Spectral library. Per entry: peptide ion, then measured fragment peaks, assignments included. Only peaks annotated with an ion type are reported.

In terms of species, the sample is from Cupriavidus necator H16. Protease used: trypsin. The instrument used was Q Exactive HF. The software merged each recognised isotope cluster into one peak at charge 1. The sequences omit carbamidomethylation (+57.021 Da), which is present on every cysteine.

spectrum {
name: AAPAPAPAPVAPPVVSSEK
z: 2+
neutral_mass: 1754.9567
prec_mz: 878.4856
115.087 [13] (a2)
129.102 [3] (y1-H2O)
141.102 [50] (int. AP-CO)
143.082 [4] (b2)
147.114 [4] (y1)
169.097 [100] (int. AP)
169.133 [12] (int. PV-CO)
195.113 [3] (int. PP)
197.129 [12] (int. PV)
222.124 [6] (b3-H2O)
240.135 [47] (b3)
266.150 [31] (int. PAP)
268.166 [13] (int. APV)
283.177 [10] (a4)
294.181 [5] (int. PPV)
311.171 [18] (b4)
337.187 [59] (int. APAP)
363.185 [3] (y3)
365.217 [6] (int. PAPV)
393.250 [8] (int. PPVV)
408.220 [6] (b5)
436.254 [8] (int. PAPVA)
450.218 [6] (y4)
451.268 [4] (a6)
479.260 [9] (b6)
505.276 [5] (int. PAPAPA)
549.292 [5] (y5)
555.318 [6] (y11(2+))
647.357 [3] (b8)
745.416 [4] (y7)
824.459 [3] (y8-H2O)
842.463 [67] (y8)
913.497 [21] (y9)
1109.624 [27] (y11)
1277.703 [36] (y13)
1445.794 [13] (y15)
}
Conf.: high

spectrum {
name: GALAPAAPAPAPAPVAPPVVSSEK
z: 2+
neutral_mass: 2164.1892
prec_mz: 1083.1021
129.102 [5] (y1-H2O)
141.103 [23] (int. AP-CO)
147.113 [5] (y1)
169.097 [70] (int. AP)
169.133 [5] (int. PV-CO)
197.128 [11] (int. PV)
240.134 [64] (int. APA)
242.150 [51] (b3)
266.151 [17] (int. PAP)
268.165 [21] (int. APV)
285.192 [10] (a4)
294.180 [6] (int. PPV)
311.173 [10] (int. APAA)
313.187 [20] (b4)
337.187 [43] (int. PAAP)
339.201 [23] (int. APVA)
363.189 [4] (y3)
365.216 [7] (int. PAPV)
382.245 [4] (a5)
393.249 [8] (int. PPVV)
408.223 [30] (int. PAAPA)
410.239 [16] (b5)
436.256 [11] (int. PAPVA)
450.218 [8] (y4)
453.284 [11] (a6)
462.271 [4] (int. PVAPP)
480.278 [4] (int. PPVVS)
481.277 [36] (b6)
505.280 [10] (int. PAAPAP)
524.319 [17] (a7)
549.289 [9] (y5)
552.314 [32] (b7)
649.364 [6] (b8)
720.401 [7] (b9)
745.410 [5] (y7)
824.461 [4] (y8-H2O)
842.463 [100] (y8)
913.495 [21] (y9)
1109.616 [40] (y11)
1277.709 [35] (y13)
1445.798 [44] (y15)
1613.887 [50] (y17)
1853.012 [4] (y20)
}
Conf.: high